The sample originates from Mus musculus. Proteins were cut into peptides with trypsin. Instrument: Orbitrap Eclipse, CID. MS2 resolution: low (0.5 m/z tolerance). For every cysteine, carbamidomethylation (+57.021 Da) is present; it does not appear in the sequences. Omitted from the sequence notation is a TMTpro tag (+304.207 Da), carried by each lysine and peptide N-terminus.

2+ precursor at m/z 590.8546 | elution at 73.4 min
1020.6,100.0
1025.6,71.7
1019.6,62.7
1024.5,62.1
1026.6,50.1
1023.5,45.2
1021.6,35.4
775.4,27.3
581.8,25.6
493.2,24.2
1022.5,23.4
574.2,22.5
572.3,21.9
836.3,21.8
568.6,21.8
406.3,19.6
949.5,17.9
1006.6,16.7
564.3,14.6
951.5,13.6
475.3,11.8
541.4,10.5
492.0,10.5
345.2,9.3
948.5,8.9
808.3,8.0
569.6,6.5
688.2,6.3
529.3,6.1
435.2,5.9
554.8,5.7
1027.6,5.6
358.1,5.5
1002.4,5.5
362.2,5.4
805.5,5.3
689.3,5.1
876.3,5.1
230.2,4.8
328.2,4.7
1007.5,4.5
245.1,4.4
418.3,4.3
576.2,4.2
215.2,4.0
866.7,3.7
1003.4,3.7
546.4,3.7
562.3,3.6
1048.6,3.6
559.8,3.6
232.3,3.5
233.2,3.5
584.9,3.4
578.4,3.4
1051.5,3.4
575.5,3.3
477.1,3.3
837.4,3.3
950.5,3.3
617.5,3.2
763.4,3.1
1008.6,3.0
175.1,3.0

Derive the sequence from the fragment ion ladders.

Precursor: m/z 590.8546; charge: 2+; neutral mass: 1179.695 Da.

y ions in order from the C-terminus, measured from water plus a proton (19.018):
y1 175.1: +156.1 = R
y3 345.2: +170.1 = a gap (could be A + V, or G + L/I, in either order)
y(n) 775.4: +430.2 = a stretch that the mass alone does not identify
Final y -> MH+: 405.3 = T with the terminal +304.21

b ladder as read from the N-terminus, with a proton (1.007) as the base:
b1 406.3: +405.3 = T with the terminal +304.21
b2 493.2: +86.9 = S
b4 689.3: +196.1 = a gap (could be P + V, in either order)
b5 836.3: +147.0 = F
b6 949.5: +113.2 = L/I
b7 1006.6: +57.1 = G
(MH+ - H2O) less the final b ion: 156.1 = R

Result: TS(196.1 Da)FLGR, incomplete where a mass is shown. Each L may be isoleucine.

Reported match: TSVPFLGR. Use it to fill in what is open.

196.1 Da is VP, whose residues add up to 196.121.
Whole peptide: calculated 1179.694 Da, measured 1179.695.

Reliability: 99%
Peak annotations:
* 775.4 = y7
* 581.8 = precursor-H2O^2+
* 493.2 = b2
* 574.2 = b3-H2O
* 572.3 = y5-NH3
* 836.3 = b5
* 406.3 = b1
* 949.5 = b6
* 1006.6 = b7
* 564.3 = a3
* 475.3 = b2-H2O or y4-NH3
* 345.2 = y3
* 689.3 = b4
* 328.2 = y3-NH3
* 1007.5 = b7 iso1
* 837.4 = b5 iso1
* 950.5 = b6 iso1
* 175.1 = y1